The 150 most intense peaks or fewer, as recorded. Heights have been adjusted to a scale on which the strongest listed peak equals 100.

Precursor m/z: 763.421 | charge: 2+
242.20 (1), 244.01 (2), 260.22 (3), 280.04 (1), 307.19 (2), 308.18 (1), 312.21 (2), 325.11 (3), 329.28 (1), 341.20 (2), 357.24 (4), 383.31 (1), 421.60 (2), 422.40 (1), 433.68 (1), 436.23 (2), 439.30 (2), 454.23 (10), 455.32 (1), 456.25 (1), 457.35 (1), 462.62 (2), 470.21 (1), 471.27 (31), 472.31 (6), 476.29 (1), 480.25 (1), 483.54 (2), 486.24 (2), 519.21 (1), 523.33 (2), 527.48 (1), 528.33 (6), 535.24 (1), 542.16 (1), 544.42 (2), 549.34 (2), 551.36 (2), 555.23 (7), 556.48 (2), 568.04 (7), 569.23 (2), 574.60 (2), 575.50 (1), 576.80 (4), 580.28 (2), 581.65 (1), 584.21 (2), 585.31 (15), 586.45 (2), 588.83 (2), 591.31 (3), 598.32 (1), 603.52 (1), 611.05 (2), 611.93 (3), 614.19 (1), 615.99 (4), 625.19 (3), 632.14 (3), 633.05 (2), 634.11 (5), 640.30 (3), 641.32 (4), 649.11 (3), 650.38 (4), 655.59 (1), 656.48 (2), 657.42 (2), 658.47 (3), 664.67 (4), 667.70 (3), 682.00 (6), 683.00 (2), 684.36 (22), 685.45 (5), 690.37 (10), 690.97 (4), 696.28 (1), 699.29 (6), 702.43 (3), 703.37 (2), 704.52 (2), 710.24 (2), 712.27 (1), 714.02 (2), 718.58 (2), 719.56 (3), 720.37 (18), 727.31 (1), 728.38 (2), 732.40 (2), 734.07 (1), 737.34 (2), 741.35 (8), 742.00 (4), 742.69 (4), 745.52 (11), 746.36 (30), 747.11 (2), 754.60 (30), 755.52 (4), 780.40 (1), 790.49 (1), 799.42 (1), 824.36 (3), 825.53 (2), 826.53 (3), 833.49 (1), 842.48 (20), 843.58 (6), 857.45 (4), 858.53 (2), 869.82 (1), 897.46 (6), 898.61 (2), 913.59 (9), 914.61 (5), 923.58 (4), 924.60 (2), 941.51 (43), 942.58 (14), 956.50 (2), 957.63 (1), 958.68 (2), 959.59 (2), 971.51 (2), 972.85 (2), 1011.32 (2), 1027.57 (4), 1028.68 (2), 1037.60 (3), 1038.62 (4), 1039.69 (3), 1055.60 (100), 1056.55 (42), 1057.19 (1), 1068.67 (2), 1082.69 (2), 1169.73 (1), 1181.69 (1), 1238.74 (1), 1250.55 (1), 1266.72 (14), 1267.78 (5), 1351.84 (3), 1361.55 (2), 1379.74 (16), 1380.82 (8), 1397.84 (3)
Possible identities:
1. VVAREEGTVNPNLK (0.99)
Formula: C65H112N20O22
Bonds covered: 6 of 13
Protein's organism: Bacillus subtilis
Precursor neutral mass: 1524.827 Da
Order not shown by the fragments: V1-E5, E6-G7, T8-V9, P11-N12
Fragment assignments: 260.22 (y2); 357.24 (y3-NH3); 454.23 (y4-NH3); 455.32 (y4-NH3 isotope); 471.27 (y4); 472.31 (y4 isotope); 555.23 (b5); 585.31 (y5); 586.45 (y5 isotope); 684.36 (y6 or b6); 690.37 (b13++); 741.35 (b7); 754.60 (p-H2O++); 842.48 (y8 or b8); 913.59 (a9); 923.58 (b9-H2O); 941.51 (b9); 942.58 (b9 isotope); 971.51 (y9); 1027.57 (a10); 1037.60 (b10-H2O); 1038.62 (b10-NH3); 1039.69 (b10-NH3 isotope); 1055.60 (b10); 1056.55 (b10 isotope); 1266.72 (b12); 1267.78 (b12 isotope); 1379.74 (b13); 1380.82 (b13 isotope)

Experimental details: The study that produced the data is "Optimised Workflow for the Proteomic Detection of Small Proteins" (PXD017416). Species: Bacillus subtilis subsp. subtilis str. 168. Experimental condition: strain: 168 trp+; material: cells; extract: Lys-C digest; method: LTQ Orbitrap Elite, CID. For these spectra the fragmentation method was CID. Fragment tolerance: 0.5 m/z.